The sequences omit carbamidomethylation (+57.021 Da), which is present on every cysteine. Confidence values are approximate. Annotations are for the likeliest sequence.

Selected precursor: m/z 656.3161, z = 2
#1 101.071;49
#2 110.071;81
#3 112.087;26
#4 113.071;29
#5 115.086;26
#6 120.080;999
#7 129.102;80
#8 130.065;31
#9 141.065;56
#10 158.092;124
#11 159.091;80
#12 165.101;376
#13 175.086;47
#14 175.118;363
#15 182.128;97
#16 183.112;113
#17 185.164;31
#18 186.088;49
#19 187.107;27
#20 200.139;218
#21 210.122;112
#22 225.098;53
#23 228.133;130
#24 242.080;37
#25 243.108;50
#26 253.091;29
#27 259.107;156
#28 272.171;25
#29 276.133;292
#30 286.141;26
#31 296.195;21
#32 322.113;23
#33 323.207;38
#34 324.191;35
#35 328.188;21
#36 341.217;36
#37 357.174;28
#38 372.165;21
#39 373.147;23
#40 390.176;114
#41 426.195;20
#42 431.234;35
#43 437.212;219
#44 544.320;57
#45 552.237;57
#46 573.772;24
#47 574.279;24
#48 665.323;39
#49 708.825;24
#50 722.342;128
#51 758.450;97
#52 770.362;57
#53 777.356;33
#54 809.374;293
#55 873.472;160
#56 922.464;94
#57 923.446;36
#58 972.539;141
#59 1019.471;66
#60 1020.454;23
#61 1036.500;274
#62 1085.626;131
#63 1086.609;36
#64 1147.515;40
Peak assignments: 101.071 is immonium Q, 112.087 is immonium R-NH3, 120.080 is immonium F, 158.092 is y(1)-NH3, 175.118 is y(1), 243.108 is QN internal, 259.107 is b(2)-NH3, 276.133 is b(2), 372.165 is b(3)-H2O, 373.147 is b(3)-NH3, 390.176 is b(3), 437.212 is y(3), 552.237 is y(4), 573.772 is y(10)-H2O++, 574.279 is y(10)-H2O++ M+1, 665.323 is y(5), 722.342 is y(6), 809.374 is y(7), 922.464 is y(8), 1019.471 is y(9)-NH3, 1036.500 is y(9)
Ranking:
* FQNLSGIDFDR | 99%
Modified residues: none
Theoretical neutral mass: 1310.6255 Da
Mass error: -6.0 ppm
Cleavages seen: 8 of 10
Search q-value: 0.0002
Organism: Nitrospira moscoviensis
Order not fixed by the main ion series: F1-Q2, F9-D10
Further peaks fit a co-eluting peptide: QVIVDTILQQR, 2+, precursor 656.88. Ions: 228.133 is b(2), 341.217 is b(3), 431.234 is y(3), 544.320 is y(4), 758.450 is y(6), 873.472 is y(7), 972.539 is y(8), 1085.626 is y(9)

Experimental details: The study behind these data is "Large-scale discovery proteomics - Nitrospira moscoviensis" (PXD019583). The sample derives from Nitrospira moscoviensis. Sample details: run type: fraction series; strain: M-1; genome: NZ_CP011801.1; material: cells; medium: NOB mineral salts medium with nitrite; setting: membrane bioreactor, steady state; extract: soluble protein fraction, high pH reversed-phase fractionated; fraction: high pH fraction 5. Protein cleavage by trypsin. Spectra from Q Exactive.